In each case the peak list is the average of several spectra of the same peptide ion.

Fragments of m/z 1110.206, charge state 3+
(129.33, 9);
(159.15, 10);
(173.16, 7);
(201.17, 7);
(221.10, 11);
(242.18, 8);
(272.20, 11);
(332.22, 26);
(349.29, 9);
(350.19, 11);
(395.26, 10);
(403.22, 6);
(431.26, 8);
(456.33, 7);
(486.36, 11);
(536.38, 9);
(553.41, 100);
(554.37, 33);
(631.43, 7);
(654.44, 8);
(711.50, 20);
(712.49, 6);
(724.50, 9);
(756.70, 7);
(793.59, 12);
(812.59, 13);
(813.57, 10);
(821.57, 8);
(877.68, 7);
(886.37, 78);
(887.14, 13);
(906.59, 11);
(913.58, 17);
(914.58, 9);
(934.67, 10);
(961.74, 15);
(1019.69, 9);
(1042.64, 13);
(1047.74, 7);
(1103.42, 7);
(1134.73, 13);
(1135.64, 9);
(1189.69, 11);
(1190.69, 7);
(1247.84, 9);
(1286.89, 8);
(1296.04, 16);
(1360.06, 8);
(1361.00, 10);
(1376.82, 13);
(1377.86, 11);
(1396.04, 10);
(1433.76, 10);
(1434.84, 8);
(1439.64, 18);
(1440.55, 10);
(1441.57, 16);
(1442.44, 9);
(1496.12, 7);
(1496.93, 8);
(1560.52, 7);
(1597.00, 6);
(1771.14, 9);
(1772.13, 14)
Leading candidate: SLLNDLHILDLETMTWDEFETTGTPPSPR
Reliability: confident, 99%
Chemical formula: C147H226N36O50S
Calculated monoisotopic mass: 3327.5969 Da
Intensity explained: 47%
Residues whose order the peaks leave open: S1-L2, L3-H7, T13-W16, D17-E18, P26-S27, P28-R29
Assigned peaks: 159.15 (immonium W) | 173.16 (a2) | 201.17 (b2) | 272.20 (y2) | 456.33 (y4) | 536.38 (y5-NH3) | 553.41 (y5) | 554.37 (y5 iso1) | 654.44 (y6) | 711.50 (y7) | 712.49 (y7 iso1) | 793.59 (b7) | 812.59 (y8) | 906.59 (b8) | 913.58 (y9) | 914.58 (y9 iso1) | 1019.69 (b9) | 1042.64 (y10) | 1134.73 (b10) | 1135.64 (b10 iso1) | 1189.69 (y11) | 1190.69 (y11 iso1) | 1247.84 (b11) | 1376.82 (b12) | 1377.86 (b12 iso1) | 1433.76 (y13) | 1434.84 (y13 iso1)

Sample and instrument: This one is from Zea mays. Frag. method: HCD. Expect fragment mass errors of up to 0.5 m/z.